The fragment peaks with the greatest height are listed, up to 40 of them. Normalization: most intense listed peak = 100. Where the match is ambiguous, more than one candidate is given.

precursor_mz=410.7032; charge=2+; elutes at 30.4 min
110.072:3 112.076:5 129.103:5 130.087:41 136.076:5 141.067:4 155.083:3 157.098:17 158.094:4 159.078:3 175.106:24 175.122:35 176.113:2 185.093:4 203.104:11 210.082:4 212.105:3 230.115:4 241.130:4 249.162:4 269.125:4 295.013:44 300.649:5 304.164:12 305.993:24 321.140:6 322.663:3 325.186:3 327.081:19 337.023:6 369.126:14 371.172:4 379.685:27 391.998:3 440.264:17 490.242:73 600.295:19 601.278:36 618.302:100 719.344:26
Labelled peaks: 158.09 -> y1-NH3, 175.11 -> a2, 175.12 -> y1, 185.09 -> b2-H2O, 203.10 -> b2, 212.11 -> int TQ-H2O, 230.12 -> int TQ, 300.65 -> y4-H2O++, 304.16 -> y2, 490.24 -> y3, 600.30 -> y4-H2O, 601.28 -> y4-NH3, 618.30 -> y4, 719.34 -> y5
Leading candidate: TTQWER (0.99)
Calculated monoisotopic mass: 819.3875 Da
Precursor mass error: +5.3 ppm
Cleavages seen: 5 of 5
Residues whose order the peaks leave open: none

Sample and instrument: This one is from Homo sapiens. Fragmentation type: HCD.